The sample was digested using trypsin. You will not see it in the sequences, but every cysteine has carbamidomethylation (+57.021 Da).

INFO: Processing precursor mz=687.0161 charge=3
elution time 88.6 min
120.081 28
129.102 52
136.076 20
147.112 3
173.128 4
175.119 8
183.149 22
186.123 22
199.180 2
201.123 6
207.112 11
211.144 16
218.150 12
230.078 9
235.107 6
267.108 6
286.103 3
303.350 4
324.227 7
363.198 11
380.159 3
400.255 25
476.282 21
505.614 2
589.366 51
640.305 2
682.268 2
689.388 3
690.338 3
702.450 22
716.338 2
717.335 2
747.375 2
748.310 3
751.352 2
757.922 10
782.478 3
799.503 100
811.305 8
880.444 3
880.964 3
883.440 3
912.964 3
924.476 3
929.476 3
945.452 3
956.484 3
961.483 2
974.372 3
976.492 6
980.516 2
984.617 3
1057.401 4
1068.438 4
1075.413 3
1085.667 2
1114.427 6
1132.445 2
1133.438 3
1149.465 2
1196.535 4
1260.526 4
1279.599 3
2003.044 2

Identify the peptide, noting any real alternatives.
FSYM[Oxidation]HEYTGKPLLLSTR
Conf.: 99%

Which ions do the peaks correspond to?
{"120.081": "immonium F", "136.076": "immonium Y", "173.128": "int(LS-CO)", "175.119": "y1", "183.149": "int(PL-CO)", "186.123": "int(GK)", "201.123": "int(LS)", "207.112": "a2", "211.144": "int(PL)", "235.107": "b2", "267.108": "int(HE)", "324.227": "int(PLL)", "363.198": "y3", "380.159": "b3-H2O", "400.255": "y7(2+)", "476.282": "y4", "589.366": "y5", "682.268": "b5", "689.388": "y12(2+)", "702.450": "y6", "757.922": "y13(2+)", "782.478": "y7-NH3", "799.503": "y7", "811.305": "b6", "880.964": "y15-CH4SO(2+)", "883.440": "b15-H2O(2+)", "912.964": "y15(2+)", "956.484": "y16(2+)", "974.372": "b7", "984.617": "y9", "1057.401": "b8-H2O", "1068.438": "b9-CH4SO", "1075.413": "b8", "1085.667": "y10", "1114.427": "b9-H2O", "1132.445": "b9", "1133.438": "b9+i", "1196.535": "b10-CH4SO", "1260.526": "b10"}

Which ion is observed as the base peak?
Assignment for m/z 799.503: y7, i.e. the last 7 residues (PLLLSTR), charge 1+.

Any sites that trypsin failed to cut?
Missed sites: 0.

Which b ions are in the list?
b2, b5, b6, b7, b8, b9 and b10.

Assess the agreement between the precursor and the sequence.
Since the calculated m/z is 687.0154, the error works out to +1.0 ppm.